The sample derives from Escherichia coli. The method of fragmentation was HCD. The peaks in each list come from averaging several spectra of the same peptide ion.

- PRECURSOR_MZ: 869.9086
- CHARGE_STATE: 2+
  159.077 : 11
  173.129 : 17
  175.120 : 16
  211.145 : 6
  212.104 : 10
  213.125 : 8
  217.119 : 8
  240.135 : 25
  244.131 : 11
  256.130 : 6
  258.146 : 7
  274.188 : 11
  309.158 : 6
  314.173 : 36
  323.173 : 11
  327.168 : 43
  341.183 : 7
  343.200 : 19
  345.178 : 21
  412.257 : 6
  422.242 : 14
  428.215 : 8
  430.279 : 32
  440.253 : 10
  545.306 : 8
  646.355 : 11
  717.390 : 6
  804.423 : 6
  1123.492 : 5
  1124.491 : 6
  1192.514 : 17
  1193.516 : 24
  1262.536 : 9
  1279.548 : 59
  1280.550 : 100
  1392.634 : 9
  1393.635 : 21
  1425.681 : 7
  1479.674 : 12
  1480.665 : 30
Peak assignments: {"y1 +R": 175.120, "y2 +V": 274.188, "y4 +GV": 430.279, "y6 +TD": 646.355, "y7 +A": 717.390, "y8 +S": 804.423, "b2 +AS": 159.077, "b3 +V": 258.146, "b4 +S": 345.178, "b3-H2O": 240.135, "b4-H2O": 327.168, "b5-H2O": 440.253}
Assignment: ASVSISCPSCSATDGVVR [0.99]
Molecular formula: C69H119N21O27S2 | Monoisotopic mass: 1737.8026 Da | Matched intensity: 29% | Backbone bonds with an ion: 9 of 17 | Residues the ladder does not order: A1-S2, I5-C10, T13-D14, G15-V16